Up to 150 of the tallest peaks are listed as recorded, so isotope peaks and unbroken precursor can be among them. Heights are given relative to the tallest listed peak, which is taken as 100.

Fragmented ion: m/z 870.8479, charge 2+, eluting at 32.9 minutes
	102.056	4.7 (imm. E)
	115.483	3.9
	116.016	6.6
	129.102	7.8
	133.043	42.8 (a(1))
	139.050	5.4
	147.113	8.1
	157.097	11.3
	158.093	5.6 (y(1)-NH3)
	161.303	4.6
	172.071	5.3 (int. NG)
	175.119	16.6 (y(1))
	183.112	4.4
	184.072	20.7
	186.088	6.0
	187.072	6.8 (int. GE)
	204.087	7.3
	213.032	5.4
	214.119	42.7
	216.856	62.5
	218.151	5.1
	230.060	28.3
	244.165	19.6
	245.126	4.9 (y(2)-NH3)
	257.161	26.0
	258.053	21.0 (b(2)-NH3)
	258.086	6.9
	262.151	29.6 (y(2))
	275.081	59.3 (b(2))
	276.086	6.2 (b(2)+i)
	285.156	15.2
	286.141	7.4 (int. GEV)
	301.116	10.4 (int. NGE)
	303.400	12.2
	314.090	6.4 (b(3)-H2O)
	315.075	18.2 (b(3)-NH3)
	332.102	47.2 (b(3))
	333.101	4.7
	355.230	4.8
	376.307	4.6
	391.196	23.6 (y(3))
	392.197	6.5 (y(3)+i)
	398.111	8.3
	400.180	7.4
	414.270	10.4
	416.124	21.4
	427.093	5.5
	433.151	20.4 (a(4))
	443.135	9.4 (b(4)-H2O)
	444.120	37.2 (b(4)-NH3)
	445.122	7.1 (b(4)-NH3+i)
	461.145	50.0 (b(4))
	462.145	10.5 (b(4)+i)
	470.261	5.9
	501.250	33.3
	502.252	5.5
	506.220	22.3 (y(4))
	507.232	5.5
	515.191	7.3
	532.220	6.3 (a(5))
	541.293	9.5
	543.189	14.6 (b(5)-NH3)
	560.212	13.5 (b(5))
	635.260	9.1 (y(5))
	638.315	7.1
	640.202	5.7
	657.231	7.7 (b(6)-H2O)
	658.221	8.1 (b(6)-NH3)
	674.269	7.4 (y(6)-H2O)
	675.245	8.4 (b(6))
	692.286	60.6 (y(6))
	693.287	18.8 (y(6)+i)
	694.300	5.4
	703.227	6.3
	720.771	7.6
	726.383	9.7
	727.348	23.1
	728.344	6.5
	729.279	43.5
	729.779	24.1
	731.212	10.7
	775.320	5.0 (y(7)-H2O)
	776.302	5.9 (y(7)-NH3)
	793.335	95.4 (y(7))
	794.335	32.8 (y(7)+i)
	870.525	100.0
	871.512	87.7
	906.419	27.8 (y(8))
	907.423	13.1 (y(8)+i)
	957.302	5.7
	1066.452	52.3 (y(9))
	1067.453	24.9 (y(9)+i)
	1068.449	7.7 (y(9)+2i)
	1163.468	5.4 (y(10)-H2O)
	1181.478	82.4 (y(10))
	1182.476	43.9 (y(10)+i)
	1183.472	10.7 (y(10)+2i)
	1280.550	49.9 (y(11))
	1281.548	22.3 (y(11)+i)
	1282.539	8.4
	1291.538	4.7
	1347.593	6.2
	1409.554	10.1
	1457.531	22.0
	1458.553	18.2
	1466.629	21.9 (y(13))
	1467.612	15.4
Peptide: C(+57.02)NGEVDC(+57.02)ITGEDESR
Certainty: 99%
Molecular formula: C65H105N21O31S2 | Calculated mass: 1739.6727 Da | Precursor error: +4.9 ppm | Intensity explained: 57% | Backbone bonds with an ion: 13 of 14 | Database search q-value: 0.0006 | Source protein: Complement factor I (Cfi, Q61129) | Protein positions: 283-297 | Measured neutral mass: 1739.681 Da | Order taken from the database: C1-N2

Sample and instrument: Species in the dataset: Homo sapiens and Mus musculus. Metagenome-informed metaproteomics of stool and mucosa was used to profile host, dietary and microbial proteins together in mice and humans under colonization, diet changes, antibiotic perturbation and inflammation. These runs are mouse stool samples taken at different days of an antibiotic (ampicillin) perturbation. Proteolytic enzyme: trypsin. Fragmentation | HCD.